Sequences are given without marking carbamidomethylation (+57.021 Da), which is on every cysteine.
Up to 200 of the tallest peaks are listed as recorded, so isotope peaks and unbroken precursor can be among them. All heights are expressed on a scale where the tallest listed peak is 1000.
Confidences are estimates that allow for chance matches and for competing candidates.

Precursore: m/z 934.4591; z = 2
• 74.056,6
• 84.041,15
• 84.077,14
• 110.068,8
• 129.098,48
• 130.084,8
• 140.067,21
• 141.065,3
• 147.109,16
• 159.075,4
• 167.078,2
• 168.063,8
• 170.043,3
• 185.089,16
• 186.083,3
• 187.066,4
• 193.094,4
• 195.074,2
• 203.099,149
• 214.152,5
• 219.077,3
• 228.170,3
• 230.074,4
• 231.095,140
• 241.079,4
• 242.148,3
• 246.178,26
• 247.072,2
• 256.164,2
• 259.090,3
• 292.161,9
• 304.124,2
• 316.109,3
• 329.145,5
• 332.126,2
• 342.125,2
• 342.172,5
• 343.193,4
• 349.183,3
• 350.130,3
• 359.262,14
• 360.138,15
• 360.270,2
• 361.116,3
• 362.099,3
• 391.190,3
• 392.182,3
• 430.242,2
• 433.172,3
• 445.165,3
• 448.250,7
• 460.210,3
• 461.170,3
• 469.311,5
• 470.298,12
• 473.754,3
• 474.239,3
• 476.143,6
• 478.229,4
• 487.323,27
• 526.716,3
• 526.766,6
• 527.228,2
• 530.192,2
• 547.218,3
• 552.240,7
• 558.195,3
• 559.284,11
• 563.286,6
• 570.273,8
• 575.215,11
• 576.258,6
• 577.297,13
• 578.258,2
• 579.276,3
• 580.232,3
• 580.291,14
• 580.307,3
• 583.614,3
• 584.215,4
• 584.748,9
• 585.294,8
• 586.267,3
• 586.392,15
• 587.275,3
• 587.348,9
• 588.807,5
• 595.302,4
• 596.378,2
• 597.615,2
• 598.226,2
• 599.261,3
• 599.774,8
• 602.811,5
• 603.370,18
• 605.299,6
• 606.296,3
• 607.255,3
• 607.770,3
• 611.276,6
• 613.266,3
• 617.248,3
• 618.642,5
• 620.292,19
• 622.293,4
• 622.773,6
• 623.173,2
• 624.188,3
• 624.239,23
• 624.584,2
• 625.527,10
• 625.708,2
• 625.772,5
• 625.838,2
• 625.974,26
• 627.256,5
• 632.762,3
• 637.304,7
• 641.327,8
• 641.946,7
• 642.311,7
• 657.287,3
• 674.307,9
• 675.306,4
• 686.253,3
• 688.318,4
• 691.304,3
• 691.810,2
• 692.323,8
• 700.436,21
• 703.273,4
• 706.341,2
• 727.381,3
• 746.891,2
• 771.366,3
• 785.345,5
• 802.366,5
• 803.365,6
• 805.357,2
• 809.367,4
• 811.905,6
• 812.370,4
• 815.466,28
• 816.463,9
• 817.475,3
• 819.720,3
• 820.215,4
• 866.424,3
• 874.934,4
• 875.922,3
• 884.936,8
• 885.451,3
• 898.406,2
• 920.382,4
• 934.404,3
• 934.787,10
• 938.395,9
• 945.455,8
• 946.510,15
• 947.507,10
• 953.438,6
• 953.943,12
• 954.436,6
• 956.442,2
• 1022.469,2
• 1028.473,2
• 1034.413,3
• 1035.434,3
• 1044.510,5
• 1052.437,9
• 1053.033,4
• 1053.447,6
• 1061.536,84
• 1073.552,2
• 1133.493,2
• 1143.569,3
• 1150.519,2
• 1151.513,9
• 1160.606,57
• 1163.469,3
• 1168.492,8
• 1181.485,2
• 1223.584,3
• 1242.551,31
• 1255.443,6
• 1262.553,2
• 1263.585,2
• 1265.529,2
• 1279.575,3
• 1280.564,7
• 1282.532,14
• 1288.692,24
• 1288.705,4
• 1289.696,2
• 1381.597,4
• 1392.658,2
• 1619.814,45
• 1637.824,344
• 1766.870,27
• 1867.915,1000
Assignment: TEEGYKVDMDNVQIVK (prob. 99%)
Precursor error: +0.2 ppm; Cleavages seen: 13 of 15; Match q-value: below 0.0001; Precursor neutral mass: 1866.904 Da; Order taken from the database: G4-Y5, V15-K16
Fragment annotation: 246.178 -> y2 +VK | 359.262 -> y3 +I | 487.323 -> y4 +Q | 586.392 -> y5 +V | 700.436 -> y6 +N | 815.466 -> y7 +D | 946.510 -> y8 +M | 473.754 -> y8^2 | 1061.536 -> y9 +D | 1160.606 -> y10 +V | 1288.692 -> y11 +K | 1637.824 -> y14 +EGY | 1766.870 -> y15 +E | 231.095 -> b2 +TE | 360.138 -> b3 +E | 580.232 -> b5 +GY | 527.228 -> b9^2 | 1168.492 -> b10 +D | 584.748 -> b10^2 | 1282.532 -> b11 +N | 1381.597 -> b12 +V | 691.304 -> b12^2 | 228.170 -> y2-H2O | 469.311 -> y4-H2O | 470.298 -> y4-NH3 | 1044.510 -> y9-NH3 | 1143.569 -> y10-NH3 | 1619.814 -> y14-H2O | 874.934 -> y15-H2O^2 | 342.125 -> b3-H2O | 1035.434 -> b9-H2O | 632.762 -> b11-H2O^2 | 803.365 -> b14-NH3^2 | 203.099 -> a2 | 1867.915 -> precursor | 329.145 -> DNV internal | 361.116 -> MDN internal | 461.170 -> VDMD internal | 474.239 -> KVDM internal | 476.143 -> DMDN internal | 478.229 -> EGYK internal | 691.810 -> b12^2 iso1 | 816.463 -> y7 iso1 | 947.507 -> y8 iso1 | 1289.696 -> y11 iso1

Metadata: Species of origin: Cuniculiplasma divulgatum. Digestion protease: trypsin.